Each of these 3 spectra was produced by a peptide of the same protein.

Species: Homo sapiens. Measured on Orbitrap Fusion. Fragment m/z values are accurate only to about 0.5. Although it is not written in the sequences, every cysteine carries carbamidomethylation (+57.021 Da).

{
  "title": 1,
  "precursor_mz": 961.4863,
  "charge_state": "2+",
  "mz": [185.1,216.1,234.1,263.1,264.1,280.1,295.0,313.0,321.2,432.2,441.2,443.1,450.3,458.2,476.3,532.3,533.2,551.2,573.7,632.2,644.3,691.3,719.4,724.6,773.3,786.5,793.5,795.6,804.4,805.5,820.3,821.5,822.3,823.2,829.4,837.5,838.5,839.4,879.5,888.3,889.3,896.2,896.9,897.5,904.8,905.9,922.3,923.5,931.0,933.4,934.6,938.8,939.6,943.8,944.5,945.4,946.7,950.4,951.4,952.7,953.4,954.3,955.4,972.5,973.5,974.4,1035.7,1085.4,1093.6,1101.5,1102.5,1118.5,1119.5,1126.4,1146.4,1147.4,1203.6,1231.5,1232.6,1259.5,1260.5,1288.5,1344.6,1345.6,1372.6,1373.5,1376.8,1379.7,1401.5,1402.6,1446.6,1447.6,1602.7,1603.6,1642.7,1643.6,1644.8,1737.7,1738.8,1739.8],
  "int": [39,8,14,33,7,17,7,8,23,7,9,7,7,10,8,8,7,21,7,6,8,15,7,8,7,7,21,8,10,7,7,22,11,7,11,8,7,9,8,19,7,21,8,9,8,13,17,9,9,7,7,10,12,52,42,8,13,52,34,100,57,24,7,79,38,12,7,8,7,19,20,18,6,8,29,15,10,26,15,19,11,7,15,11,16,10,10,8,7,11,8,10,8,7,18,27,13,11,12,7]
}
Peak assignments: 185.1 [y1], 313.0 [y2], 476.3 [y3], 691.3 [y5], 804.4 [y6], 972.5 [y8], 1101.5 [y9], 644.3 [y11^2+], 1344.6 [y12], 1401.5 [y13], 1642.7 [y16], 904.8 [y17^2+], 280.1 [b2], 821.5 [b9], 950.4 [b10], 1118.5 [b12], 1231.5 [b13], 1446.6 [b15], 1737.7 [b17], 458.2 [y3-H2O], 786.5 [y6-H2O], 263.1 [b2-NH3], 933.4 [b10-NH3], 1203.6 [a13], 952.7 [prec-H2O^2+], 953.4 [prec-NH3^2+], 822.3 [b9 13C], 951.4 [b10 13C], 973.5 [y8 13C], 1119.5 [b12 13C], 1232.6 [b13 13C], 1345.6 [y12 13C], 1738.8 [b17 13C]
Hits:
1. LR(+10.01)GPSGGGEEPALSQYQR(+10.01), 99%

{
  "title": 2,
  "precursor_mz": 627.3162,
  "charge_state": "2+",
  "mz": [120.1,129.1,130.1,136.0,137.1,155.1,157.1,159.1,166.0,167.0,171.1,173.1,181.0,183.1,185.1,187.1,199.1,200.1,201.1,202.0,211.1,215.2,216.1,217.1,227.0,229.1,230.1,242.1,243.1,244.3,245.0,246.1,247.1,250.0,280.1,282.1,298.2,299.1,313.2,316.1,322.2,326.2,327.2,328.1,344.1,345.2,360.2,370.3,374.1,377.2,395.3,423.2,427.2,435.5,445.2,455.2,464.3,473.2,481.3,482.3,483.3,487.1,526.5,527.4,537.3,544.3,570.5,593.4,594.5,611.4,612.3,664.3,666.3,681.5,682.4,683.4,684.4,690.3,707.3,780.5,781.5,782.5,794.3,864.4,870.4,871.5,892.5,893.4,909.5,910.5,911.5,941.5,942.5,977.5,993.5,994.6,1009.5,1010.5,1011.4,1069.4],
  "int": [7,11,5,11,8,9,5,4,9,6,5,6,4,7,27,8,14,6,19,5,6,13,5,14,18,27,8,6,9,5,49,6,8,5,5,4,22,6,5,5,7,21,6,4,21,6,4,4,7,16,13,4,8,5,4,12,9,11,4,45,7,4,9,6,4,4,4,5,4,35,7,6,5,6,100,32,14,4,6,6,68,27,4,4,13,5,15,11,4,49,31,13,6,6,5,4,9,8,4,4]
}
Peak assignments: 185.1 [y1], 298.2 [y2], 395.3 [y3], 482.3 [y4], 611.4 [y5], 682.4 [y6], 781.5 [y7], 910.5 [y8], 1009.5 [y9], 245.0 [b2], 344.1 [b3], 473.2 [b4], 1069.4 [b10], 377.2 [y3-H2O], 464.3 [y4-H2O], 593.4 [y5-H2O], 664.3 [y6-H2O], 892.5 [y8-H2O], 227.0 [b2-H2O], 326.2 [b3-H2O], 455.2 [b4-H2O], 217.1 [a2], 316.1 [a3], 445.2 [a4], 544.3 [a5], 483.3 [y4 13C], 612.3 [y5 13C], 683.4 [y6 13C], 782.5 [y7 13C], 893.4 [y8-H2O 13C], 911.5 [y8 13C]
Hits:
1. EDVEVAESPLR(+10.01), 99%

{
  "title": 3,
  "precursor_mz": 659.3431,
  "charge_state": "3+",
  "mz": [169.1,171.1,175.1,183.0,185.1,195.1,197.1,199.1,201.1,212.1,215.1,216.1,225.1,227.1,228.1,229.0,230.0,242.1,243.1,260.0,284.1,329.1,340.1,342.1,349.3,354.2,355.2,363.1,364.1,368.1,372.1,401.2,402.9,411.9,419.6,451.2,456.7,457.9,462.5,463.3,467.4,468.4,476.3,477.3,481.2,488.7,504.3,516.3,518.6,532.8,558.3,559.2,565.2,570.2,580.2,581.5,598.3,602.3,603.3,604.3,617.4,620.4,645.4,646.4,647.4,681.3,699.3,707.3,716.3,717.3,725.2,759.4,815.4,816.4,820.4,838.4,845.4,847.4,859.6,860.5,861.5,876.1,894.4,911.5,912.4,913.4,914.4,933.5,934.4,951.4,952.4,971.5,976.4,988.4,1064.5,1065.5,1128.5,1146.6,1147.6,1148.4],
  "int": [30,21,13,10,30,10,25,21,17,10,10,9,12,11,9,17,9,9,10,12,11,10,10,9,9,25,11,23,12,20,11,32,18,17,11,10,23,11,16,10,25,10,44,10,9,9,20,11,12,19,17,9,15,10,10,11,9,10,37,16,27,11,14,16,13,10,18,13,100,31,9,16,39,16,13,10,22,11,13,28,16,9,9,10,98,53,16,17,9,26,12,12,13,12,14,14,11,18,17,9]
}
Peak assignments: 185.1 [y1], 401.2 [y3], 516.3 [y4], 603.3 [y5], 716.3 [y6], 815.4 [y7], 912.4 [y8], 456.7 [y8^2+], 227.1 [b2], 451.2 [b4], 598.3 [b5], 368.1 [b6^2+], 411.9 [b7^2+], 951.4 [b8], 476.3 [b8^2+], 1064.5 [b9], 532.8 [b9^2+], 581.5 [b10^2+], 699.3 [y6-NH3], 933.5 [b8-H2O], 199.1 [a2], 604.3 [y5 13C], 717.3 [y6 13C], 816.4 [y7 13C], 913.4 [y8 13C], 934.4 [b8-H2O 13C], 952.4 [b8 13C]
Hits:
1. LLHSFHSELPVLSDSER(+10.01), 99%

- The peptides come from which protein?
  Nuclear pore complex protein Nup88 (NUP88, Q99567).

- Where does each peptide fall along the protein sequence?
  LRGPSGGGEEPALSQYQR (83-100), EDVEVAESPLR (510-520), LLHSFHSELPVLSDSER (643-659).

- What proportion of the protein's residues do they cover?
  In residues: 46 of 741, or 6%.